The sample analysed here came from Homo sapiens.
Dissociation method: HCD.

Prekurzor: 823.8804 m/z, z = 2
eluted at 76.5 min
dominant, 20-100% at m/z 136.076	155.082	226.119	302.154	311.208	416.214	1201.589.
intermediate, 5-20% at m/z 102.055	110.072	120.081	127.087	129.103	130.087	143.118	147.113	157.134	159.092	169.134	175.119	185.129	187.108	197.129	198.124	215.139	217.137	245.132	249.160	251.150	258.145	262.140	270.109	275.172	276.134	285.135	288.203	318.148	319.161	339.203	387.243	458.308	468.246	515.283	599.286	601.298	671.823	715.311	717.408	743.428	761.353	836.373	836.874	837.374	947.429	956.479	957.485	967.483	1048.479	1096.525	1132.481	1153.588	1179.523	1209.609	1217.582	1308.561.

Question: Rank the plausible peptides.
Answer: PGAIEMTWMDVPGDK
P(correct): 99%

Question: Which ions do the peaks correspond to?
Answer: 147.113 = y1; 262.140 = y2; 319.161 = y3; 416.214 = y4; 515.283 = y5; 761.353 = y7; 947.429 = y8; 1048.479 = y9; 1179.523 = y10; 1308.561 = y11; 155.082 = b2; 226.119 = b3; 339.203 = b4; 468.246 = b5; 599.286 = b6; 1132.481 = b10; 129.103 = y1-H2O; 130.087 = y1-NH3; 127.087 = a2; 198.124 = a3; 311.208 = a4; 157.134 = int. AI-CO; 169.134 = int. VP-CO; 185.129 = int. AI; 197.129 = int. VP; 270.109 = int. PGD; 102.055 = imm E; 159.092 = imm W